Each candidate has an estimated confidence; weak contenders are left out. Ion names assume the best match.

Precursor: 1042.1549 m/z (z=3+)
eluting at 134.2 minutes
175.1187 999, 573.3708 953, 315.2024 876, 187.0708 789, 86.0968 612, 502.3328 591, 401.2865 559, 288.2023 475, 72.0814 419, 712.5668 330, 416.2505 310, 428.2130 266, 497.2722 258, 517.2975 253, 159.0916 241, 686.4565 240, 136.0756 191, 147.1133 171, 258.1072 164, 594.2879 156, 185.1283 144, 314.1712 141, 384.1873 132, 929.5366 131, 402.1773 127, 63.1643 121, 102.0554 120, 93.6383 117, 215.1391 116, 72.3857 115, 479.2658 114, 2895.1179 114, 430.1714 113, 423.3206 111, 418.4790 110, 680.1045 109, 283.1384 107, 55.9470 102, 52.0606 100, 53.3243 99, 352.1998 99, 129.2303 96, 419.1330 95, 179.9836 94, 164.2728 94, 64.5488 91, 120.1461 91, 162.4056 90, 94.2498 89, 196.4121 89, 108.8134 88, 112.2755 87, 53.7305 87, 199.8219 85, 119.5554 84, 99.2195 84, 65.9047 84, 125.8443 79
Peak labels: 86.10 is imm L/I; 102.06 is imm E; 136.08 is imm Y; 159.09 is imm W; 175.12 is y1; 185.13 is int(AI); 187.07 is int(GE); 215.14 is b2; 258.11 is int(GEA); 283.14 is int(PAN); 288.20 is y2; 401.29 is y3; 419.13 is int(NSGC[+57.0215]); 430.17 is int(GEGW); 479.27 is b6-18; 497.27 is b6; 502.33 is y4; 573.37 is y5; 594.29 is b7-17; 686.46 is y6; 929.54 is y9
Likeliest peptide: LTGGPANSGC[+57.0215]LGYGEAGGM[+15.9949]GEGWGDAIATLIR
Conf.: 90%
Molecular formula: C132H206N38O46S2 | Monoisotopic mass: 3123.4390 Da | Cleavages seen: 9 of 31 | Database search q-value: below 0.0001 | From protein: Extracellular metalloproteinase (CNAG_04735, J9VXZ9) | Residues: 596-627 | Organism: Cryptococcus neoformans

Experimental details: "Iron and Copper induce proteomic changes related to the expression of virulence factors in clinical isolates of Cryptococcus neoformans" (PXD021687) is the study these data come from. Organism(s): Cryptococcus neoformans VNI. The study asks how combined iron and copper exposure changes the cytoplasmic proteome of two clinical isolates of Cryptococcus neoformans var. grubii VNI with high and low pathogenicity. Each isolate was grown in minimal medium with or without 50 µM iron plus 500 µM copper, in four biological replicates, and the conditions were compared by label-free quantitative proteomics. The proteins underwent trypsin digestion. Instrument of acquisition: Q Exactive HF.